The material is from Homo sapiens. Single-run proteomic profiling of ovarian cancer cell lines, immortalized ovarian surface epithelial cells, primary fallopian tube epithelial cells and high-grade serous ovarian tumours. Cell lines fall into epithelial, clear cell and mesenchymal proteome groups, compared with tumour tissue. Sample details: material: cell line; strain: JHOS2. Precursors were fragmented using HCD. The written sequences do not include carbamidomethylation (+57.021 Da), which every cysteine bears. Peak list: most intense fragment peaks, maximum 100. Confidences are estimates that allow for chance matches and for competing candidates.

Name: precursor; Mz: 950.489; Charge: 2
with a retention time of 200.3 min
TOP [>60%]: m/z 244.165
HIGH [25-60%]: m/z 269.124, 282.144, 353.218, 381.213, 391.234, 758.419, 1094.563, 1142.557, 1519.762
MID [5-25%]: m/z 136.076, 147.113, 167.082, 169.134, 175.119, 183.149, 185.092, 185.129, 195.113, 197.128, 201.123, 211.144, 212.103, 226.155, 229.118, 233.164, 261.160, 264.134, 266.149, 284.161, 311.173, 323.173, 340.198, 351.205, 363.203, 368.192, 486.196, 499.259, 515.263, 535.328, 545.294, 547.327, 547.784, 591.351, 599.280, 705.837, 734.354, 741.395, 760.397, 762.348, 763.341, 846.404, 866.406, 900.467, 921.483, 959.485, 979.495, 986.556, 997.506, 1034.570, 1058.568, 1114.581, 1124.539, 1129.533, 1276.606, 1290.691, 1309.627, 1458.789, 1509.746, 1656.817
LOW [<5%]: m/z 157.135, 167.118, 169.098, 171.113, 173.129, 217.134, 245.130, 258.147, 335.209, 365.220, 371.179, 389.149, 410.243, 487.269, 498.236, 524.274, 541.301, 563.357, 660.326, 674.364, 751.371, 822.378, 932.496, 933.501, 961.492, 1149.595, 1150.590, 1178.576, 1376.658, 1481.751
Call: PPSVPICDLYPNGVFPK - confident
Calculated mass: 1898.9601 Da; Matched intensity: 69%; Bonds covered: 12 of 16; Source protein: Methionine aminopeptidase 2 (METAP2, P50579); Species: Homo sapiens; Measured neutral mass: 1898.963 Da
Interpreted peaks: Y immonium = 136.076; y1 = 147.113; internal-PS-H2O = 167.082; a2 = 167.118; internal-VP-CO = 169.134; internal-PI-CO = 183.149; internal-PS = 185.092; b2 = 195.113; internal-VP = 197.128; internal-DL-CO = 201.123; internal-PI = 211.144; internal-PN = 212.103; internal-FP-CO = 217.134; y2-H2O = 226.155; internal-DL = 229.118; y2 = 244.165; internal-FP = 245.130; b3-H2O = 264.134; internal-PSV-H2O = 266.149; internal-PNG = 269.124; b3 = 282.144; internal-PSV = 284.161; a4 = 353.218; b4-H2O = 363.203; internal-PNGV = 368.192; b4 = 381.213; internal-ICD = 389.149; y3 = 391.234; internal-PNGVF = 515.263; y5 = 547.327; a6 = 563.357; b6 = 591.351; y7-NH3 = 741.395; y7 = 758.419; internal-PICDLY = 762.348; b8 = 866.406; y8 = 921.483; b9 = 979.495; y9 = 1034.570; b10-H2O = 1124.539; b10 = 1142.557; y10 = 1149.595; y10 iso1 = 1150.590; y11 = 1309.627; a14 = 1481.751; b14 = 1509.746; y13 = 1519.762; b15 = 1656.817